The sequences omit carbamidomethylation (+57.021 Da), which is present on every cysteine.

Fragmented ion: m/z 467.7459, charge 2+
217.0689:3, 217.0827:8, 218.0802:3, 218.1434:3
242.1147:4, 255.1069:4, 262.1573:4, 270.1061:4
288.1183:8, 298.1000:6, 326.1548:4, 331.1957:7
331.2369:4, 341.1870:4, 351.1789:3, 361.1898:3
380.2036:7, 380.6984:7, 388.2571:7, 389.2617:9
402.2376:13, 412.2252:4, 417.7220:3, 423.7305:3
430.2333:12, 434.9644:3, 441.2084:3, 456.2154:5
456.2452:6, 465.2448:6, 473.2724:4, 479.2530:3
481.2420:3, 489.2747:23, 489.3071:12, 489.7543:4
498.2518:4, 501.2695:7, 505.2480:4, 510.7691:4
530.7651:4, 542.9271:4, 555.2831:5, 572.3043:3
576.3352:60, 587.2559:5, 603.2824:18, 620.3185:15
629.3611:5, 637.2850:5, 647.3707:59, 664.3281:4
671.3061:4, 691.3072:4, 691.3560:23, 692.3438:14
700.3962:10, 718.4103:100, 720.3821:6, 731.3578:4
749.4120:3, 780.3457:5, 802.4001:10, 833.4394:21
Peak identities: y3 (331.24), y4 (388.26), y5 (489.31), y6 (576.34), y7 (647.37), y8 (718.41), y9 (833.44), b2 (217.08), b3 (288.12), y7-18 (629.36), y8-18 (700.40), b3-18 (270.11)
Proposed sequence: TDAASTGLAK (99%)
Precursor error: +0.6 ppm
Explained intensity: 48%
Backbone bonds with an ion: 7 of 9
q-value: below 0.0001
Protein match: Electron transfer flavoprotein-ubiquinone oxidoreductase (fzeA, A0A0H3C7Z9)
Taxon: Caulobacter vibrioides
Neutral mass: 933.477 Da
Order not fixed by the main ion series: L8-K10

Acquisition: Organism(s): Caulobacter vibrioides NA1000. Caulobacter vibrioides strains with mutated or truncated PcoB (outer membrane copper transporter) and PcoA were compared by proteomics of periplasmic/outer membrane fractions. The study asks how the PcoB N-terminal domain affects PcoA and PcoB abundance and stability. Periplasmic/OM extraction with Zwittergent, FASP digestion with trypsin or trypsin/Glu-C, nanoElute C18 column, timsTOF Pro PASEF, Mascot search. Recorded for this sample: strain: NA1000; medium: PYE. Digestion of the proteins employed trypsin. The measurements were made on timsTOF Pro.